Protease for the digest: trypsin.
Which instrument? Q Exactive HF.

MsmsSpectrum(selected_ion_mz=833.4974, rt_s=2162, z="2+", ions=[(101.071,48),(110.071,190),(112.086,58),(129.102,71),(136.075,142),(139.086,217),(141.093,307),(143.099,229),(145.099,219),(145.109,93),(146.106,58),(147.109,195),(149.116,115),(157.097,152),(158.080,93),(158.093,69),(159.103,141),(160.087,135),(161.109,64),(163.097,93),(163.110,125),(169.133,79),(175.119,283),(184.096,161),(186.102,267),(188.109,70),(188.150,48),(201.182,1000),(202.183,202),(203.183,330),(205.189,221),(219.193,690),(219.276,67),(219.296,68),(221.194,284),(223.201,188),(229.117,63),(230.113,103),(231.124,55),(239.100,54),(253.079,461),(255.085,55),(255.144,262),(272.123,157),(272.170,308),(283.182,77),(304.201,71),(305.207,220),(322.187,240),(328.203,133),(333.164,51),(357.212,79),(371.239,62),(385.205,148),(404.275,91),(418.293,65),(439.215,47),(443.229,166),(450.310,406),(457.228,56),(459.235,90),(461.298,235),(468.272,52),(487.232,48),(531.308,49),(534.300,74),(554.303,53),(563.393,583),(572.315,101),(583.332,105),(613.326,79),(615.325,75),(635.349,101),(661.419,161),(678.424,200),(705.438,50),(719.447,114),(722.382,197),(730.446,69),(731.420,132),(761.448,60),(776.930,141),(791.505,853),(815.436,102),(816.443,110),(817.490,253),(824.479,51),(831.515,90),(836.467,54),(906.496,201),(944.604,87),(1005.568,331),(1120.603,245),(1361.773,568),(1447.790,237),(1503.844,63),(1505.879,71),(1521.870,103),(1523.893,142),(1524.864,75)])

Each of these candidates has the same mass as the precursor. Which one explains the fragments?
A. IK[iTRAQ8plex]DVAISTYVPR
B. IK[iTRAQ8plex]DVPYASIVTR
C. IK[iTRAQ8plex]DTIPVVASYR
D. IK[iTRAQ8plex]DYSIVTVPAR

A
In terms of matched b and y ions, the counts are 12 for A, 5 for B, 4 for C and 5 for D.

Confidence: 0.99
Interpreted peaks: imm(R-NH3) at 112.086; imm(Y) at 136.075; y1-NH3 at 158.093; y1 at 175.119; y2-NH3 at 255.144; y2 at 272.170; y3 at 371.239; y4 at 534.300; y5 at 635.349; b3 at 661.419; y6 at 722.382; prec-H2O^2 at 824.479; b5 at 831.515; y8 at 906.496; b6 at 944.604; y9 at 1005.568; y10 at 1120.603